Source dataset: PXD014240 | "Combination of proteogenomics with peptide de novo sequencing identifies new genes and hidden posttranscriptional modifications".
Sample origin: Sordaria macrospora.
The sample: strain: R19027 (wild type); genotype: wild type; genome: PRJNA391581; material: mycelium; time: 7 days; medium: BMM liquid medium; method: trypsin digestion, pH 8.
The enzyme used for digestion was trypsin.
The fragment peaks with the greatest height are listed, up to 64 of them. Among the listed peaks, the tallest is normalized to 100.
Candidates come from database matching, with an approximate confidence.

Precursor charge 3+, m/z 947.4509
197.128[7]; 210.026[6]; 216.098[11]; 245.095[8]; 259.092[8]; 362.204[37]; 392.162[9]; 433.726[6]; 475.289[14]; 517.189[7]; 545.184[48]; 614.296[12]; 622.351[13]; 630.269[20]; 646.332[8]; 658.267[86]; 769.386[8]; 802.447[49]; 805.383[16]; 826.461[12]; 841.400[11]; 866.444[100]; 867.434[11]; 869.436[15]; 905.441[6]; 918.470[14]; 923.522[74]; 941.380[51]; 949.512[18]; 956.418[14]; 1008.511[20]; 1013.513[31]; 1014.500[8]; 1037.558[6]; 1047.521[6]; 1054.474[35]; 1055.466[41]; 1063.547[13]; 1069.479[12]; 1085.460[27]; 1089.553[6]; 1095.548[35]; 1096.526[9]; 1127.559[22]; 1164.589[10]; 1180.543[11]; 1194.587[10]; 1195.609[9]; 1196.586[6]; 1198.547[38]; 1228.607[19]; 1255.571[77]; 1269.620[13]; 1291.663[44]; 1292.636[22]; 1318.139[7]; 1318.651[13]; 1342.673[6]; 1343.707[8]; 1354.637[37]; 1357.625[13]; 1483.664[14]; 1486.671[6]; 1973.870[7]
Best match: WFQEHIDELGVEETNFPM[Oxidation]FLSQK [almost certain]
Mods: oxidation on M18 | Chemical formula: C130H186N30O40S | Error: +5.1 ppm | Share of listed intensity explained: 45% | Backbone bonds with an ion: 15 of 22 | Organism: Sordaria macrospora
Ions assigned: 362.20 = y3+ | 392.16 = internal FPM[Oxidation] | 433.73 = y7++ | 475.29 = y4+ | 622.35 = y5+ | 769.39 = y6+ | 802.45 = y7-CH4SO+ | 841.40 = b6+ | 866.44 = y7+ | 869.44 = y15-H2O++ | 949.51 = y8-CH4SO+ | 956.42 = b7+ | 1013.51 = y8+ | 1063.55 = y9-CH4SO+ | 1085.46 = b8+ | 1127.56 = y9+ | 1180.54 = b9-H2O+ | 1198.55 = b9+ | 1228.61 = y10+ | 1255.57 = b10+ | 1354.64 = b11+ | 1357.63 = y11+ | 1483.66 = b12+ | 1486.67 = y12+